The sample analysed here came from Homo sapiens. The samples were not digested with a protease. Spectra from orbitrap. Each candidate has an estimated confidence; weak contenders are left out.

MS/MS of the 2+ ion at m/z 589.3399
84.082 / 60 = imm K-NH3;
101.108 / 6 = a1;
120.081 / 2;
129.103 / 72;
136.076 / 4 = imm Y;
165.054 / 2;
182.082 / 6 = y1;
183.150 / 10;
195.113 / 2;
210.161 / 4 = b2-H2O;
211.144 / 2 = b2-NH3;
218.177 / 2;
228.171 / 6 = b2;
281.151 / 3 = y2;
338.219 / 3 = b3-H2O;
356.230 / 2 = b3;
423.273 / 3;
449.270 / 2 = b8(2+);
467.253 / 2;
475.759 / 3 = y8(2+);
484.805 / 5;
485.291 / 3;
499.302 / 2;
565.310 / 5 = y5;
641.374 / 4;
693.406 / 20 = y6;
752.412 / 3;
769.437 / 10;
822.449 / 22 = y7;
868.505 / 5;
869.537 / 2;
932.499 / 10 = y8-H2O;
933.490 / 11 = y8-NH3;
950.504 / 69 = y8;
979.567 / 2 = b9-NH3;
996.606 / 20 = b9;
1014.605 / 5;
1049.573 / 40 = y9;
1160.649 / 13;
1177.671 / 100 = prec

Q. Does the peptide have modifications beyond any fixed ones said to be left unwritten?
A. The answer is no.

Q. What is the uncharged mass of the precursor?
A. 1176.665 Da, obtained as 2 × (m/z − 1.00728).

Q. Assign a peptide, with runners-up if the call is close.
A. KVQEKRGAVY (0.99)

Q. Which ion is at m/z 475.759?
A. The ion y8(2+) gives the peak at m/z 475.759; it corresponds to the last 8 residues (QEKRGAVY), charge 2+.

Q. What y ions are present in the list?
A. y1, y2, y5, y6, y7, y8 and y9.

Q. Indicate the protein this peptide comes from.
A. Kinetochore protein Nuf2 (NUF2, Q9BZD4), residues 379 to 388.